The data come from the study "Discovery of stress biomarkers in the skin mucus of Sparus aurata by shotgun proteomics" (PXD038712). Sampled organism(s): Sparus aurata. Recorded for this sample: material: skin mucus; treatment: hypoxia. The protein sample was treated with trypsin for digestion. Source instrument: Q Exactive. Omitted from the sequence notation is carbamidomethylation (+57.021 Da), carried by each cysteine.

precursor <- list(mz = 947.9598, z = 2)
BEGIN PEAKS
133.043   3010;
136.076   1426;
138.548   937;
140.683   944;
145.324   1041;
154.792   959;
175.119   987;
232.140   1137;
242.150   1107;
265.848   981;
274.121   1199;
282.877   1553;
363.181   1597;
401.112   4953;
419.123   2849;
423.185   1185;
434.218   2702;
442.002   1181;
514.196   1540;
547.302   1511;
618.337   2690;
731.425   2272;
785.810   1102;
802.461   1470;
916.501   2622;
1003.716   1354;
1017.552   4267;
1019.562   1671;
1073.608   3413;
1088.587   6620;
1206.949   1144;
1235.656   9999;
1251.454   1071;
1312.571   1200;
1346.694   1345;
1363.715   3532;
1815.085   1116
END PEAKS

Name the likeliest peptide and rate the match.
EECLQFATNALALAMGR (confidence 99%)

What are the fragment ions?
133.04  imm C(cam)
175.12  y1
232.14  y2
242.15  internal-LQ
274.12  internal-CL
363.18  y3
401.11  b3-H2O
419.12  b3
434.22  y4
514.20  b4-H2O
547.30  y5
618.34  y6
731.43  y7
802.46  y8
916.50  y9
1017.55  y10
1088.59  y11
1235.66  y12
1346.69  y13-NH3
1363.72  y13

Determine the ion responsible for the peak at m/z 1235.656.
The signal at m/z 1235.656 corresponds to y12, namely the last 12 residues (FATNALALAMGR), charge 1+.

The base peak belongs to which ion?
The ion observed at m/z 1235.656 is y12. It represents the last 12 residues (FATNALALAMGR), charge 1+.